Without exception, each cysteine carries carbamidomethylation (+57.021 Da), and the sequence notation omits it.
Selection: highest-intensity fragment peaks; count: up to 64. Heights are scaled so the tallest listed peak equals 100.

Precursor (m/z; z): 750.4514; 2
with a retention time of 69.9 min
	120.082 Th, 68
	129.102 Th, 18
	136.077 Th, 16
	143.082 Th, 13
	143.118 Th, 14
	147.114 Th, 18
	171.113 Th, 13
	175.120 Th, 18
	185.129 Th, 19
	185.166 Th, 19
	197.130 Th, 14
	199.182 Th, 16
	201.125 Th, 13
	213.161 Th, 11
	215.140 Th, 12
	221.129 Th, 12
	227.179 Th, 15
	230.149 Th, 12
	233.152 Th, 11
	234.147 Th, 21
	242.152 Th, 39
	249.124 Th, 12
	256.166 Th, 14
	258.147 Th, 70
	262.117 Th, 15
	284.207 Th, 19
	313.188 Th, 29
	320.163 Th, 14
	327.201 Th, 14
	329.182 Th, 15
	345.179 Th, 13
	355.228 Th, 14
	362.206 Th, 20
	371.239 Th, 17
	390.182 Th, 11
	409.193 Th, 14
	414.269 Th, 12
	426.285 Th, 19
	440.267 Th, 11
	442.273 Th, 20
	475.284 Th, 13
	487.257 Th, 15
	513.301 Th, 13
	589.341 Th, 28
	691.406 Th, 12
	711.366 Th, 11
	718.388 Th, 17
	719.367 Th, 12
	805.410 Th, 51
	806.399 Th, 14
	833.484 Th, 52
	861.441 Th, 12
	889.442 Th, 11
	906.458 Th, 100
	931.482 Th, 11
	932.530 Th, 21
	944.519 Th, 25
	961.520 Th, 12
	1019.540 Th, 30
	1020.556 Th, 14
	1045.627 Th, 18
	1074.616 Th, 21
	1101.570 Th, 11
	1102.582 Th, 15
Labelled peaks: 147.114 = y_1; 833.484 = y_7; 961.520 = y_8; 1074.616 = y_9; 143.082 = b_2; 242.152 = b_3; 313.188 = b_4; 129.102 = y_1-H2O; 230.149 = y_2-H2O; 944.519 = y_8-NH3; 487.257 = int(PFLE); 120.082 = imm(F)
Potential peptides:
1. AAVALLQPFLEVTK, 0.99
Mods: none; Monoisotopic mass: 1498.8759 Da; Error: +8.2 ppm; Share of listed intensity explained: 25%; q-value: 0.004; Source protein: L-xylulose reductase (DCXR, Q7Z4W1); Protein positions: 84-97; Taxon: Homo sapiens; Termini: one end was not made by the enzyme; Order not shown by the fragments: P8-T13

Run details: The biological source of the sample is Homo sapiens. enzyme=trypsin. Recorded with HCD fragmentation (instrument: Q Exactive HF).